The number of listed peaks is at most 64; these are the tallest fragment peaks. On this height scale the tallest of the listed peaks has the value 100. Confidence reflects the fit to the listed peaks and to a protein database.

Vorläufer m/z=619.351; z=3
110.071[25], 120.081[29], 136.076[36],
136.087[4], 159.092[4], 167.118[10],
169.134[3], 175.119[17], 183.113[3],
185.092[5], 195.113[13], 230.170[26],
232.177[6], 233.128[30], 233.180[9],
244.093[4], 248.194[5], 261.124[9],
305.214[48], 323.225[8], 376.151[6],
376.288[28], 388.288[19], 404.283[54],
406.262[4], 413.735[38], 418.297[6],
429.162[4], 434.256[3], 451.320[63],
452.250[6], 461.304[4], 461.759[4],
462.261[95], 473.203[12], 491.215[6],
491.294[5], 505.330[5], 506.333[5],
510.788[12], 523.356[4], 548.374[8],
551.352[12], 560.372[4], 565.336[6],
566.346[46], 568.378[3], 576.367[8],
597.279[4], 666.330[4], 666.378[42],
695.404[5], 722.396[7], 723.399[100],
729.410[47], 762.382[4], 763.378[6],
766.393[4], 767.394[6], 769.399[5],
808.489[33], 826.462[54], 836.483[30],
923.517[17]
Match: [TMTpro]-VFDGIPPPYDK[TMTpro] (high)
Formula: C76[13C]14H136N14[15N]4O23
Monoisotopic mass: 1855.0377 Da
Explained intensity: 77%
Neutral mass: 1855.031 Da
Residues the ladder does not order: none
Assigned peaks: immonium F at 120.081 | immonium Y at 136.076 | internal PP-CO at 167.118 | internal PP at 195.113 | internal PY-CO at 233.128 | internal PY at 261.124 | tag ion at 305.214 | internal PYD at 376.151 | a1 at 376.288 | b1 at 404.283 | y4++ at 413.735 | y1 at 451.320 | y5++ at 462.261 | internal PPYD at 473.203 | y6++ at 510.788 | a2 at 523.356 | b2 at 551.352 | y2 at 566.346 | b3 at 666.378 | a4 at 695.404 | b4 at 723.399 | y3 at 729.410 | a5 at 808.489 | y4 at 826.462 | b5 at 836.483 | y5 at 923.517

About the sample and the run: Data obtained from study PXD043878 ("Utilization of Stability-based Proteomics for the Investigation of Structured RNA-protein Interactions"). Organism of origin: Homo sapiens. Sample conditions: strain: LNCaP; material: nuclear lysate. Protease used: trypsin. Acquisition details: instrument Orbitrap Exploris 480, fragmentation HCD.